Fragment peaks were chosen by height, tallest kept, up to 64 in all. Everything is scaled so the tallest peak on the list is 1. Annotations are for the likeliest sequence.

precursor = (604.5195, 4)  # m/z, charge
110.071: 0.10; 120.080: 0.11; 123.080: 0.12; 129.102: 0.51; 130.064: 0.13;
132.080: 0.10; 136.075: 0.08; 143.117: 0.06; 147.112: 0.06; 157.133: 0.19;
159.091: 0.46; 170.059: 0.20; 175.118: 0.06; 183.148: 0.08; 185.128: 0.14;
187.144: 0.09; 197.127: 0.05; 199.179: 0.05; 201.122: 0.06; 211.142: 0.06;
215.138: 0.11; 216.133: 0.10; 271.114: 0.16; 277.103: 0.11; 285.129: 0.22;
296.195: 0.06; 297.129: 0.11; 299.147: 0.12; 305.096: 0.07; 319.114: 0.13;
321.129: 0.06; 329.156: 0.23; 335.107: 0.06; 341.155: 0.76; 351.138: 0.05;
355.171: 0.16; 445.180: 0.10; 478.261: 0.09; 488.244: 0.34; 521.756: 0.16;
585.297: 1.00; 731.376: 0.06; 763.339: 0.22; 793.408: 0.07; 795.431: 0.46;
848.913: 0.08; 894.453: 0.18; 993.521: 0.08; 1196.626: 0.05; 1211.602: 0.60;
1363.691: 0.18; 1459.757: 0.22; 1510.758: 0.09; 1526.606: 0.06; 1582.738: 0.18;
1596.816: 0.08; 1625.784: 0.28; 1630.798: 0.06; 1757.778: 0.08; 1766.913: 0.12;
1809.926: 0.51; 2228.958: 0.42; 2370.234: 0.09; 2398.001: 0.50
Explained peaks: 159.09 = imm. W; 175.12 = y1; 488.24 = y4; 585.30 = y5; 795.43 = y7; 993.52 = y9-17; 1196.63 = y10; 1757.78 = y15; 2228.96 = y18
Likeliest peptide: WC[Carbamidomethyl]DK[Crotonyl]SDEDDWSKPLPPSER
Assignment confidence: 0.20
Other contenders: WC[Carbamidomethyl]DKSDEDDWSK[Crotonyl]PLPPSER (0.15)
Measured neutral mass: 2414.049 Da

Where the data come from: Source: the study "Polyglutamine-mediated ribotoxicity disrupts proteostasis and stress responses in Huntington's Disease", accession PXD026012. Organisms in this study: Homo sapiens and Mus musculus. Sample details: method: HCD, Orbitrap MS/MS peak list (MaxQuant). The proteins underwent trypsin digestion. Processing: isotope clusters collapsed and converted to charge 1; other peaks left as measured.